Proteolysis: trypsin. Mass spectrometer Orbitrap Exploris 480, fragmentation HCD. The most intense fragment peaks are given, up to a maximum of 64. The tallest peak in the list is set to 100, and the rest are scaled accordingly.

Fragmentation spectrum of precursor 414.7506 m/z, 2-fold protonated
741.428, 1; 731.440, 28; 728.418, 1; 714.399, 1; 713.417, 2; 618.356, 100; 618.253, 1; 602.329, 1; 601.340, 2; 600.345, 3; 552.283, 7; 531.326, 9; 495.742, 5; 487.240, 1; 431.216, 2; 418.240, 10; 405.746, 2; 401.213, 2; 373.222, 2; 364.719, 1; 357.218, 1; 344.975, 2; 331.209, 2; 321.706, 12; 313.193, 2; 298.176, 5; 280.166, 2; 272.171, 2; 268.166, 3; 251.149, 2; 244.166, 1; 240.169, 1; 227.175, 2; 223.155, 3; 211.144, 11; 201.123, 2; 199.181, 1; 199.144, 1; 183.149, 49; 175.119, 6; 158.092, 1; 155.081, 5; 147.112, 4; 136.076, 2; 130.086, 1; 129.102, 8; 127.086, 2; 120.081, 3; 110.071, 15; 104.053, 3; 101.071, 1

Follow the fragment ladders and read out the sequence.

Precursor neutral mass is 827.487 Da (m/z 414.7506, charge state 2+).

y-ion ladder, read starting at the C-terminus, from H2O plus a proton (19.018):
y1 175.119: +156.101 = R
y ion 331.209: +156.090 = a gap that fits R, or G + V (order open)
y ion 418.240: +87.031 = S
y ion 531.326: +113.086 = L/I
y ion 618.356: +87.030 = S
y ion 731.440: +113.084 = L/I
Subtract the last y ion from the whole peptide (MH+): 97.05 = P

b ladder (N-terminus first), start = proton (1.007):
b2 211.144: +210.137 = a gap that fits L/I + P (order open)
b3 298.176: +87.032 = S

So far the sequence reads PLSLS{156.090}R, with masses in place of the unread parts. Each L may be isoleucine.

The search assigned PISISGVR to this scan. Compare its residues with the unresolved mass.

The gap of 156.090 is GV, calculated 156.090.
Total: 827.487 Da calculated, 827.487 Da from the precursor.

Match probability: 99%
Fragment ions:
ion	m/z
y1 +R	175.12
y3 +GV	331.21
y4 +S	418.24
y5 +I	531.33
y6 +S	618.36
y7 +I	731.44
b2 +PI	211.14
b3 +S	298.18
y1-NH3	158.09
y4-NH3	401.21
y6-H2O	600.35
y7-H2O²⁺	357.22
b3-H2O	280.17
a2	183.15
precursor-H2O²⁺	405.75
IS internal	201.12